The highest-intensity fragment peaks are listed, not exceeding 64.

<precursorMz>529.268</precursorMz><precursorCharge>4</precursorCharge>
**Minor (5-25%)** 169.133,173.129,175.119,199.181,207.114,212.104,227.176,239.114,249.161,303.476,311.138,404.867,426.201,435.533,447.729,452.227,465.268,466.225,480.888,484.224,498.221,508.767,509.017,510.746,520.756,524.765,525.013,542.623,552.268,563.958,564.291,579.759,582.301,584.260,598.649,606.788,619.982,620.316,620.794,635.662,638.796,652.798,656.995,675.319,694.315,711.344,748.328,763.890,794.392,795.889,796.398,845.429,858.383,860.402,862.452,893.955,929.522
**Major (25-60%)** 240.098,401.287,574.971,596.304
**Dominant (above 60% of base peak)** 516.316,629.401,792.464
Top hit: QQAPVNRDEM(+15.99)HYLDLLR, probability 0.99
Modified residues: oxidation on M10; Chemical formula: C90H144N28O29S; Explained intensity: 61%; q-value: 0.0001; Species: Drosophila melanogaster; Neutral mass: 2113.043 Da; Residues whose order the peaks leave open: N6-M10
Peaks accounted for: 629.401 y5 | 792.464 y6 | 516.316 y4 | 240.098 b2-NH3 | 401.287 y3 | 596.304 y14+++ | 652.798 b11-H2O++ | 175.119 y1 | 620.316 b6-H2O | 584.260 b10-H2O++ | 619.982 y15+++ | 525.013 precursor-NH3++++ | 510.746 b9-H2O++ | 239.114 b2-H2O | 564.291 y13+++ isotope | 524.765 precursor-H2O++++ | 465.268 y7++ | 563.958 y13+++ | 796.398 y12++ isotope | 845.429 y13++ | 893.955 y14++ | 711.344 int(PVNRDE) | 311.138 b3-NH3 | 227.176 int(LL) | 795.889 y12++ | 929.522 y7 | 582.301 int(PVNRD) | 763.890 y12-CH4SO++ | 199.181 int(LL-CO)

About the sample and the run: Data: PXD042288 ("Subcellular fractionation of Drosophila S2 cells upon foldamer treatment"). The sample is from Drosophila melanogaster. Cells were separated with a subcellular protein fractionation kit with an adapted MNase step, then digested by iST with SP3. Peptides were run on nanoLC C18 with a 50-min gradient and DDA on a Q Exactive HF or Orbitrap Exploris 480. Sample conditions: material: cultured cells; medium: Schneider's Drosophila medium; time: 48 h. The peptides result from digestion with trypsin. Fragment spectra were generated by HCD and measured on Q Exactive HF.